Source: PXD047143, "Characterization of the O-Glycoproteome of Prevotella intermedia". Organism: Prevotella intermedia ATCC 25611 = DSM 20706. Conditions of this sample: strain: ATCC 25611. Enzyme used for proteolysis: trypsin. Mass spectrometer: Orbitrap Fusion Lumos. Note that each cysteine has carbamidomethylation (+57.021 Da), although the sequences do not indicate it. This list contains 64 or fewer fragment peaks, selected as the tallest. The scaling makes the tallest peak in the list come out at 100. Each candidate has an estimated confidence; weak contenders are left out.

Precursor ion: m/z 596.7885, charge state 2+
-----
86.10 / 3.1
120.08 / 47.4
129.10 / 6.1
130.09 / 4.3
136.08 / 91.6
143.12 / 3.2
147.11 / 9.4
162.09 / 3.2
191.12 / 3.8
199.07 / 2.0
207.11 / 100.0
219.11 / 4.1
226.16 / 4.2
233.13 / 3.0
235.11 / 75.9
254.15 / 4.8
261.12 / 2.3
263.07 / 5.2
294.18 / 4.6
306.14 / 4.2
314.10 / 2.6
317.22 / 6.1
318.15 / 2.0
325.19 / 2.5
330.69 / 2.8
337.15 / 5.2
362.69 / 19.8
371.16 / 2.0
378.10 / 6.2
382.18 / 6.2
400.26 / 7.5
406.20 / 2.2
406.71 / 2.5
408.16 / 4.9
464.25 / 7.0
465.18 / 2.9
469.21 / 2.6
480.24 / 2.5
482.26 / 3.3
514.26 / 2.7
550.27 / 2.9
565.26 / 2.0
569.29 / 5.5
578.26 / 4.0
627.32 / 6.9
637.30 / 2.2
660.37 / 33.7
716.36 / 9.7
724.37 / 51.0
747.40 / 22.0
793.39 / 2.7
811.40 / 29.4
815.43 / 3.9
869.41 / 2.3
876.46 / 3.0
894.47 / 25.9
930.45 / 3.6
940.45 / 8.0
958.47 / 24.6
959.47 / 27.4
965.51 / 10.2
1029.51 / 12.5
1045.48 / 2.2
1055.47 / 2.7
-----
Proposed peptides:
1. YAFSPYM[Oxidation]GLK [99%]
Elemental formula: C57H81N11O15S
Monoisotopic mass: 1191.5634 Da
Matched intensity: 87%
Bonds covered: 8 of 9
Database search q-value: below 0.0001
Precursor neutral mass: 1191.562 Da
Labelled peaks: y1 147.11 | y3 317.22 | y4 464.25 | y5 627.32 | y6 724.37 | y6++ 362.69 | y7 811.40 | y7++ 406.20 | y8 958.47 | y9 1029.51 | b2 235.11 | b3 382.18 | b4 469.21 | y1-H2O 129.10 | y1-NH3 130.09 | y4-CH4SO 400.26 | y6-CH4SO 660.37 | y6-CH4SO++ 330.69 | y7-CH4SO 747.40 | y7-H2O 793.39 | y8-CH4SO 894.47 | y8-H2O 940.45 | y9-CH4SO 965.51 | a2 207.11 | int AF-CO 191.12 | int AF 219.11 | int PY-CO 233.13 | int PY 261.12 | int AFS 306.14 | int M[Oxidation]GL 318.15 | int PYM[Oxidation] 408.16 | int PYM[Oxidation]G 465.18 | int PYM[Oxidation]GL 578.26 | immonium L/I 86.10 | immonium F 120.08 | immonium Y 136.08 | y8 iso1 959.47
Looks chimeric with: M[Oxidation]DDVFSSTFK [z=2] - b2 263.07 | y2 294.18 | b3 378.10 | y4 482.26 | y5 569.29 | y6 716.36 | y7 815.43 | y8 930.45 | y9 1045.48